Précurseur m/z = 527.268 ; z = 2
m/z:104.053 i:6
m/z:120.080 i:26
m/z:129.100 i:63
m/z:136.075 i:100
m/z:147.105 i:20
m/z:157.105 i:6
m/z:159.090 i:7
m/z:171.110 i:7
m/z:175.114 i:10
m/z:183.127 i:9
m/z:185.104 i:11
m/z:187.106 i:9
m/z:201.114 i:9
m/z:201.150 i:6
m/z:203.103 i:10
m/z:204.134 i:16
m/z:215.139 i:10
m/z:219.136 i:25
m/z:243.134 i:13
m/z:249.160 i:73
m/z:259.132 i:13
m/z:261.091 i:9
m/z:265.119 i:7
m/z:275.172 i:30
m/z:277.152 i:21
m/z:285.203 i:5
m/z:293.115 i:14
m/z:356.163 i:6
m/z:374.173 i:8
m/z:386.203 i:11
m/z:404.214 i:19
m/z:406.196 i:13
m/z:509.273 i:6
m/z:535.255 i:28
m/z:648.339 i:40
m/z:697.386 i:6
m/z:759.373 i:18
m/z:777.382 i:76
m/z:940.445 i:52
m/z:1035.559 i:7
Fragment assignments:
- 204.134: y2
- 275.172: y3
- 404.214: y4
- 535.255: y5
- 648.339: y6
- 777.382: y7
- 940.445: y8
- 277.152: b2
- 406.196: b3
- 187.106: y2-NH3
- 386.203: y4-H2O
- 759.373: y7-H2O
- 249.160: a2
- 215.139: int EL-CO
- 243.134: int EL
- 261.091: int ME
- 265.119: int YE-CO
- 293.115: int YE
- 356.163: int ELM-H2O
- 374.173: int ELM
- 104.053: imm. M
- 136.075: imm. Y
Assignment: IYELMEAGK (high, 99%)
PTMs: none; Formula: C47H76N10O15S; Calculated monoisotopic mass: 1052.5212 Da; Backbone bonds with an ion: 7 of 8; Measured neutral mass: 1052.521 Da; Order not fixed by the main ion series: G8-K9

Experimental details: Proteolysis: trypsin.